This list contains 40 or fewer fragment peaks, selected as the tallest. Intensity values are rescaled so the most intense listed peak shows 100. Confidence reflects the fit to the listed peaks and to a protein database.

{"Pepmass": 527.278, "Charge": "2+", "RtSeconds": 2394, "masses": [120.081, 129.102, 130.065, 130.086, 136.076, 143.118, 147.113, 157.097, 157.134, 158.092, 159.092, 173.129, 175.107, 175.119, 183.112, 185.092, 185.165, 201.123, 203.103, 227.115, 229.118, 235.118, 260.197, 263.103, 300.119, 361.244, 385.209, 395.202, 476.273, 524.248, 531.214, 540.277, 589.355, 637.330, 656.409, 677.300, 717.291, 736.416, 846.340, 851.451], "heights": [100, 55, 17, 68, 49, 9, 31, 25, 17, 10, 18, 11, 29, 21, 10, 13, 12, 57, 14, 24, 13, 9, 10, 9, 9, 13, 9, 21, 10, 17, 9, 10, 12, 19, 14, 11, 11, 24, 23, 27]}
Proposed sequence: TTDFLDTIK
Conf.: 0.99
Modifications: none
Chemical formula: C47H76N10O17
Calculated mass: 1052.5390 Da
Matched intensity: 54%
Protein match: Isocitrate dehydrogenase [NADP], mitochondrial (Idh2, P54071)
Taxon: Mus musculus
Measured neutral mass: 1052.541 Da
Fragment annotation:
mz,ion
120.081,Imm-F
129.102,y1-H2O+
130.086,y1-NH3+
147.113,y1+
175.107,a2+
185.092,b2-H2O+
201.123,internal LD-CO
203.103,b2+
229.118,internal LD
260.197,y2+
263.103,internal DF
300.119,b3-H2O+
361.244,y3+
476.273,y4+
589.355,y5+
851.451,y7+

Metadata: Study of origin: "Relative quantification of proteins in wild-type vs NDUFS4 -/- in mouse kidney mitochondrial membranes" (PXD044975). Organism(s): Mus musculus. Sample details: material: kidney mitochondrial membranes; genotype: wild type; health: healthy; time: age 4-5 weeks. The peptides result from digestion with trypsin. The spectra come from Q Exactive HF, and fragmentation was by HCD.